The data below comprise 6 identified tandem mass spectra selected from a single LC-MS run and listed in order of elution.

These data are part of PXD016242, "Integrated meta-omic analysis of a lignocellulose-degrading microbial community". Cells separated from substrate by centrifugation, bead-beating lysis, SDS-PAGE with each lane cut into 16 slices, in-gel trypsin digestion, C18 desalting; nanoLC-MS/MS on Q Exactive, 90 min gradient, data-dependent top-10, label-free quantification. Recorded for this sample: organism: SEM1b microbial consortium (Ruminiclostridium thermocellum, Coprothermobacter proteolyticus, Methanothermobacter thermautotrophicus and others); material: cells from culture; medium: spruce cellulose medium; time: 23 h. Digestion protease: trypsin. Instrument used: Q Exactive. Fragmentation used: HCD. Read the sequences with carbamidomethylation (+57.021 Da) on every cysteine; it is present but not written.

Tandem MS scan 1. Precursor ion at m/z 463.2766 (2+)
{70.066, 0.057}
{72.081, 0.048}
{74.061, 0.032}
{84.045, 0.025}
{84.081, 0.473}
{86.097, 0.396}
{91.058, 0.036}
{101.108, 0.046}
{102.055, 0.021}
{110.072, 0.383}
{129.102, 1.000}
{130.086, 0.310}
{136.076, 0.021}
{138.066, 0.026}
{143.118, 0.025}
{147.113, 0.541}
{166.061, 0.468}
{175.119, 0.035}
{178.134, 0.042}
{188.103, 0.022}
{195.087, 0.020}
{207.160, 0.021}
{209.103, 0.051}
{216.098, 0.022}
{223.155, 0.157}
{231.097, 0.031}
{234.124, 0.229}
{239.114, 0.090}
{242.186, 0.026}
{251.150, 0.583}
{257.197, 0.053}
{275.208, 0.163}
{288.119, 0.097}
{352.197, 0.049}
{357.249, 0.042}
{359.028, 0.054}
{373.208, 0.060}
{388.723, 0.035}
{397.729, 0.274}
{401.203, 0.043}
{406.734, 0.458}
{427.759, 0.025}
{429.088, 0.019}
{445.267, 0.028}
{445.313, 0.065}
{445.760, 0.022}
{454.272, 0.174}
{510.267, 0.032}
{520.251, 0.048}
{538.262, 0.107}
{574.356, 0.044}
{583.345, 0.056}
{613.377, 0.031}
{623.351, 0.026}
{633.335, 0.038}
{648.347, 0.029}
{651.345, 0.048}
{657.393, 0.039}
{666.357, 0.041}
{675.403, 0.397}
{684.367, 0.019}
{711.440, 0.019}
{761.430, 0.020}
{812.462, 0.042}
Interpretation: IHTEGIKK
Probability: 0.99
Other candidates: none
Precursor error: -0.7 ppm
Precursor neutral mass: 924.539 Da
Stretches of unproven order: none
Annotation:
| m/z | ion |
|---|---|
| 74.06 | imm T |
| 84.05 | imm E-H2O |
| 84.08 | imm K-NH3 |
| 86.10 | imm L/I |
| 101.11 | imm K |
| 102.06 | imm E |
| 110.07 | imm H |
| 129.10 | y1-H2O |
| 130.09 | y1-NH3 |
| 147.11 | y1 |
| 223.16 | a2 |
| 231.10 | internal TE |
| 239.11 | internal HT |
| 242.19 | internal IK |
| 251.15 | b2 |
| 257.20 | y2-H2O |
| 275.21 | y2 |
| 288.12 | internal TEG |
| 352.20 | b3 |
| 397.73 | y7-H2O^2 |
| 401.20 | internal TEGI |
| 406.73 | y7^2 |
| 445.31 | y4 |
| 454.27 | prec-H2O^2 |
| 510.27 | a5 |
| 520.25 | b5-H2O |
| 538.26 | b5 |
| 574.36 | y5 |
| 623.35 | a6 |
| 633.34 | b6-H2O |
| 651.35 | b6 |
| 657.39 | y6-H2O |
| 675.40 | y6 |
| 761.43 | b7-H2O |
| 812.46 | y7 |

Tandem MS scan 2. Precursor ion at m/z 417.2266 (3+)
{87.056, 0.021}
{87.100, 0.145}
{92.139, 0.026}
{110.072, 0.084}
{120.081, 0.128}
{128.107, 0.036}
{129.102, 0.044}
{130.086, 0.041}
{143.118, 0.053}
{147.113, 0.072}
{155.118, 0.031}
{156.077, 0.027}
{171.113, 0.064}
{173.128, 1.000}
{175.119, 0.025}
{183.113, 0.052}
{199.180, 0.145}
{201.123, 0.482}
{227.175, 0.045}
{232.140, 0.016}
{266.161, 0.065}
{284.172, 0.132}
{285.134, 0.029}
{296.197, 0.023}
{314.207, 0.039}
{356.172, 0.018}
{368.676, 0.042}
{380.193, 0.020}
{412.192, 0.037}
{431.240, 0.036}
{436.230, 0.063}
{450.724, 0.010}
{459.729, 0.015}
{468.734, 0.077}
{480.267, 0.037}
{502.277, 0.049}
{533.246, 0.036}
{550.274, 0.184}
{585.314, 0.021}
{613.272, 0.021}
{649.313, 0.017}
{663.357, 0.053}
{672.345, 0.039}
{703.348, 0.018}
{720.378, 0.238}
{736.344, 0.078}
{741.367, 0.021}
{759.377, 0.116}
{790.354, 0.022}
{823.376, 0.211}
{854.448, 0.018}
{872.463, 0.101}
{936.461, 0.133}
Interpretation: ISILSSM(ox)AFHK
Probability: 0.99
Other candidates: none
Precursor error: +3.5 ppm
Precursor neutral mass: 1248.658 Da
Stretches of unproven order: I1-S2
Annotation:
| m/z | ion |
|---|---|
| 110.07 | imm H |
| 120.08 | imm F |
| 129.10 | y1-H2O |
| 130.09 | y1-NH3 |
| 147.11 | y1 |
| 173.13 | a2 |
| 183.11 | b2-H2O |
| 199.18 | internal IL-CO |
| 201.12 | b2 |
| 227.18 | internal IL |
| 266.16 | y2-H2O |
| 284.17 | y2 |
| 285.13 | internal FH |
| 296.20 | b3-H2O |
| 314.21 | b3 |
| 356.17 | internal AFH |
| 368.68 | y6^2 |
| 380.19 | y7-CH4SO^2 |
| 412.19 | y7^2 |
| 431.24 | y3 |
| 459.73 | y8-H2O^2 |
| 468.73 | y8^2 |
| 502.28 | y4 |
| 585.31 | y5-CH4SO |
| 649.31 | y5 |
| 672.35 | y6-CH4SO |
| 736.34 | y6 |
| 759.38 | y7-CH4SO |
| 823.38 | y7 |
| 872.46 | y8-CH4SO |
| 936.46 | y8 |

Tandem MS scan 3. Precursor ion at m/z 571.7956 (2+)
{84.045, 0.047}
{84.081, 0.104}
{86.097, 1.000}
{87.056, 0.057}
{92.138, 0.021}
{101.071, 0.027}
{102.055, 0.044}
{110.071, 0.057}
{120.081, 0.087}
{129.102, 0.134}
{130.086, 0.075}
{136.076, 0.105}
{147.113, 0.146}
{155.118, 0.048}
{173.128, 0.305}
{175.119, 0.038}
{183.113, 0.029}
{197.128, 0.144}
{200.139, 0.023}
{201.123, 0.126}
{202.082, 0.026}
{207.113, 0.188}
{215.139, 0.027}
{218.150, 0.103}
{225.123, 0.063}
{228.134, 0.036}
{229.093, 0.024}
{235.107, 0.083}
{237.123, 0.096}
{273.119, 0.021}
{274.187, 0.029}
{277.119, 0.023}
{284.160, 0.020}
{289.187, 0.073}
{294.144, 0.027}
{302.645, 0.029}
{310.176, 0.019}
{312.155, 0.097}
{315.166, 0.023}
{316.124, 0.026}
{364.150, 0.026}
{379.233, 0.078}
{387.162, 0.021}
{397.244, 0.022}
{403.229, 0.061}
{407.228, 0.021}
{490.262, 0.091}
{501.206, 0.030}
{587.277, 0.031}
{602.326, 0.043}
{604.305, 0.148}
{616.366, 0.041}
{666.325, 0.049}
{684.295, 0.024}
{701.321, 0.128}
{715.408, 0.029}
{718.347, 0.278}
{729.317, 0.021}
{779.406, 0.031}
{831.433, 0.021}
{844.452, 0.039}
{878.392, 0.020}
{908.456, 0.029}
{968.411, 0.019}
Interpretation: (pyro)-QLSLNNSNAAK
Probability: 0.99
Other candidates: none
Precursor error: +3.4 ppm
Precursor neutral mass: 1141.577 Da
Stretches of unproven order: Q1-L2
Annotation:
| m/z | ion |
|---|---|
| 84.05 | a1 |
| 84.08 | imm K-NH3 |
| 86.10 | imm L/I |
| 87.06 | imm N |
| 101.07 | imm Q |
| 129.10 | y1-H2O |
| 130.09 | y1-NH3 |
| 147.11 | y1 |
| 197.13 | a2 |
| 200.14 | y2-H2O |
| 201.12 | y2-NH3 |
| 202.08 | internal NS |
| 207.11 | b2-H2O |
| 218.15 | y2 |
| 225.12 | b2 |
| 228.13 | internal LN |
| 229.09 | internal NN |
| 237.12 | y5-NH3^2 |
| 273.12 | internal SNA |
| 284.16 | a3 |
| 289.19 | y3 |
| 294.14 | b3-H2O |
| 312.16 | b3 |
| 315.17 | internal SLN |
| 316.12 | internal NNS |
| 387.16 | internal NSNA |
| 403.23 | y4 |
| 407.23 | b4-H2O |
| 490.26 | y5 |
| 587.28 | y6-NH3 |
| 604.31 | y6 |
| 701.32 | y7-NH3 |
| 718.35 | y7 |
| 831.43 | y8 |

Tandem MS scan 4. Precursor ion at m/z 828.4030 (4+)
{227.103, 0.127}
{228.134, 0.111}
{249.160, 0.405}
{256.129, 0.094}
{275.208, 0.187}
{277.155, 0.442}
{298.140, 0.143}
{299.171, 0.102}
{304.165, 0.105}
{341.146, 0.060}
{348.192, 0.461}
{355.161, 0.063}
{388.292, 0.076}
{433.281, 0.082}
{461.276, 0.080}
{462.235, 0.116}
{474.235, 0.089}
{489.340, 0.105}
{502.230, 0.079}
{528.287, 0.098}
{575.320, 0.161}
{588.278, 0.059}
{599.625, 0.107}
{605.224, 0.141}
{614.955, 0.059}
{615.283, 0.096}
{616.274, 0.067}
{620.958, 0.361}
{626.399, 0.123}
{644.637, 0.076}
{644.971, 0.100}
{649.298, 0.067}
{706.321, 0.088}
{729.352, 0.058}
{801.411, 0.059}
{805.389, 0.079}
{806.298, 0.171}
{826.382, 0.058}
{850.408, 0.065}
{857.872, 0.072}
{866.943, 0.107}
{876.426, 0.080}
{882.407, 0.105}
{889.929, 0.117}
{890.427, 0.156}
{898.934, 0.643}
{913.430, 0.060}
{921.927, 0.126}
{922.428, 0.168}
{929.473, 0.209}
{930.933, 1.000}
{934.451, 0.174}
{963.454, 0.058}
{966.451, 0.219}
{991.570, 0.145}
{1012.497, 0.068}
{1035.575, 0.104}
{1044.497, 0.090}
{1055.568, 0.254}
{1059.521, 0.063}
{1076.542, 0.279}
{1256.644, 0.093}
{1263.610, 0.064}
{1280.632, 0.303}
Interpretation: LYAINPEAGFFGVAPGTSM(ox)DSNPNAM(ox)HTIKK
Probability: 0.99
Other candidates: none
Precursor error: +0.9 ppm
Precursor neutral mass: 3309.583 Da
Stretches of unproven order: L1-Y2, P6-E7, A8-G9, G16-D20, S21-N22, P23-M26
Annotation:
| m/z | ion |
|---|---|
| 227.10 | internal PE |
| 228.13 | internal IN |
| 249.16 | a2 |
| 256.13 | internal PGT |
| 275.21 | y2 |
| 277.16 | b2 |
| 298.14 | internal PEA |
| 299.17 | internal AIN |
| 304.17 | internal FGV |
| 341.15 | internal NPE |
| 348.19 | b3 |
| 355.16 | internal PEAG |
| 388.29 | y3 |
| 433.28 | a4 |
| 461.28 | b4 |
| 462.24 | internal YAIN |
| 489.34 | y4 |
| 502.23 | internal PEAGF |
| 528.29 | y9^2 |
| 575.32 | b5 |
| 605.22 | internal PGTSM(ox)D |
| 620.96 | y17^3 |
| 626.40 | y5 |
| 644.64 | y18^3 |
| 644.97 | y18^3 13C |
| 649.30 | internal PEAGFF |
| 801.41 | b7 |
| 850.41 | y16-CH4SO^2 |
| 882.41 | y16^2 |
| 898.93 | y17-CH4SO^2 |
| 921.93 | y17-H2O^2 |
| 922.43 | y17-NH3^2 |
| 929.47 | b9 |
| 930.93 | y17^2 |
| 934.45 | y18-CH4SO^2 |
| 966.45 | y18^2 |
| 991.57 | y9-CH4SO |
| 1012.50 | y20-CH4SO^2 |
| 1044.50 | y20^2 |
| 1055.57 | y9 |
| 1059.52 | b10-NH3 |
| 1076.54 | b10 |
| 1256.64 | y11 |
| 1263.61 | b12-NH3 |
| 1280.63 | b12 |

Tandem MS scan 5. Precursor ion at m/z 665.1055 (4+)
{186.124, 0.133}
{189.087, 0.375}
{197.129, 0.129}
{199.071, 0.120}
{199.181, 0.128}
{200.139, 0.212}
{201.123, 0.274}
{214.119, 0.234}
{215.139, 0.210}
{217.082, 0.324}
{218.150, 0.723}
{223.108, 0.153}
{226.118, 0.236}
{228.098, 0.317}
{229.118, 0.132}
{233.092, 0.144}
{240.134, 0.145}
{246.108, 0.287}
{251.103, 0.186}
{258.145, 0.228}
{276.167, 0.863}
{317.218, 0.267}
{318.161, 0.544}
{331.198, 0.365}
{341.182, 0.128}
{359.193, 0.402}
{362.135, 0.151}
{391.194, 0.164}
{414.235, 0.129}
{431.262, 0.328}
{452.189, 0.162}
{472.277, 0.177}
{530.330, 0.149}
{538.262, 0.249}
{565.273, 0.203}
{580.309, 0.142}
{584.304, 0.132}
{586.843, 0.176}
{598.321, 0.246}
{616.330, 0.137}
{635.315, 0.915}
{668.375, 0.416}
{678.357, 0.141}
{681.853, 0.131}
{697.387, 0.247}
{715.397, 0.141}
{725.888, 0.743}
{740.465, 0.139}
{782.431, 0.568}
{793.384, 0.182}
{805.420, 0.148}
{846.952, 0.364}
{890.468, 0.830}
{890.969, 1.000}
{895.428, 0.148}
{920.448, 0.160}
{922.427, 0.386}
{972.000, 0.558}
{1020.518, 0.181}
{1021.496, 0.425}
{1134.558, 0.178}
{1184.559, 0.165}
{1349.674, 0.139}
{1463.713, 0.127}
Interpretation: TSGLIGSVYSEIDYFREPIVNVAK
Probability: 0.99
Other candidates: none
Precursor error: +6.8 ppm
Precursor neutral mass: 2656.393 Da
Stretches of unproven order: T1-S2, G6-S7, F15-E17, P18-I19, A23-K24
Annotation:
| m/z | ion |
|---|---|
| 186.12 | internal VN-CO |
| 189.09 | b2 |
| 199.07 | internal SE-H2O |
| 200.14 | y2-H2O |
| 201.12 | y2-NH3 |
| 214.12 | internal VN |
| 217.08 | internal SE |
| 218.15 | y2 |
| 223.11 | internal YS-CO |
| 228.10 | b3-H2O |
| 229.12 | internal ID |
| 233.09 | internal YS-H2O |
| 240.13 | internal SGL-H2O |
| 246.11 | b3 |
| 251.10 | internal YS |
| 258.15 | internal SGL |
| 317.22 | y3 |
| 331.20 | a4 |
| 341.18 | b4-H2O |
| 359.19 | b4 |
| 414.24 | y4-NH3 |
| 431.26 | y4 |
| 472.28 | b5 |
| 530.33 | y5 |
| 586.84 | y10^2 |
| 598.32 | b7-H2O |
| 616.33 | b7 |
| 668.38 | y11^2 |
| 697.39 | b8-H2O |
| 715.40 | b8 |
| 725.89 | y12^2 |
| 740.47 | y7 |
| 782.43 | y13^2 |
| 846.95 | y14^2 |
| 890.47 | y15^2 |
| 890.97 | y15^2 13C |
| 972.00 | y16^2 |

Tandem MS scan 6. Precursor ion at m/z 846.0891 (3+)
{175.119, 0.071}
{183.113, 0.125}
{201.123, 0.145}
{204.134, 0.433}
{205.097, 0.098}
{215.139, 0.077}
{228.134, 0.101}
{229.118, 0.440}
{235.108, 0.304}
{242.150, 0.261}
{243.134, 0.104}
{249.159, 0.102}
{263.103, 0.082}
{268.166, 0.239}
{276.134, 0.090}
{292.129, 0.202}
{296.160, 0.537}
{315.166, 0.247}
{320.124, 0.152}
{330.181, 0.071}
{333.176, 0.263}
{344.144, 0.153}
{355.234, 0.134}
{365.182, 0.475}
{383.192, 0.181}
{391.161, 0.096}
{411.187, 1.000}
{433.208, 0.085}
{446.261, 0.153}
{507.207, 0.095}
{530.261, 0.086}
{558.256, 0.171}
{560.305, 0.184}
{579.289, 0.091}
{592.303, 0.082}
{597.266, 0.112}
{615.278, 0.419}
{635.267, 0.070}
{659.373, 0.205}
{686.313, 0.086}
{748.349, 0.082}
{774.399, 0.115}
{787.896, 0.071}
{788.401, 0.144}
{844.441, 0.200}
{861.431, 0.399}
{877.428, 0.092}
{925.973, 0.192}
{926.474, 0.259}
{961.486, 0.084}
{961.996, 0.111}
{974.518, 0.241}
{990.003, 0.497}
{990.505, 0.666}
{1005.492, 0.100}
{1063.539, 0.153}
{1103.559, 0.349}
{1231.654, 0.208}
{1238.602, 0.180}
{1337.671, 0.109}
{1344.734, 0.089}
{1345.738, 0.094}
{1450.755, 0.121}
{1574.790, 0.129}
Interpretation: (pyro)-QALDFGAYIDDLKEISDVNLEGK
Probability: 0.99
Other candidates: none
Precursor error: +2.9 ppm
Precursor neutral mass: 2535.245 Da
Stretches of unproven order: Q1-L3, G22-K23
Annotation:
| m/z | ion |
|---|---|
| 183.11 | internal IS-H2O |
| 201.12 | internal IS |
| 204.13 | y2 |
| 205.10 | internal FG |
| 215.14 | internal EI-CO |
| 228.13 | internal NL |
| 229.12 | internal LD |
| 235.11 | internal AY |
| 243.13 | internal EI |
| 263.10 | internal DF |
| 268.17 | a3 |
| 276.13 | internal FGA |
| 292.13 | internal GAY |
| 296.16 | b3 |
| 315.17 | y3-H2O |
| 320.12 | internal DFG |
| 333.18 | y3 |
| 344.14 | internal IDD |
| 383.19 | a4 |
| 391.16 | internal DFGA |
| 411.19 | b4 |
| 433.21 | internal LDFG |
| 446.26 | y4 |
| 507.21 | internal YIDD |
| 530.26 | a5 |
| 558.26 | b5 |
| 560.31 | y5 |
| 597.27 | b6-H2O |
| 615.28 | b6 |
| 659.37 | y6 |
| 686.31 | b7 |
| 774.40 | y7 |
| 787.90 | y14^2 |
| 844.44 | y15^2 |
| 861.43 | y8 |
| 925.97 | y16^2 |
| 926.47 | y16^2 13C |
| 961.49 | y17^2 |
| 962.00 | y17^2 13C |
| 974.52 | y9 |
| 990.00 | y18^2 |
| 990.51 | y18^2 13C |
| 1063.54 | y19^2 |
| 1103.56 | y10 |
| 1231.65 | y11 |
| 1344.73 | y12 |
| 1345.74 | y12 13C |
| 1574.79 | y14 |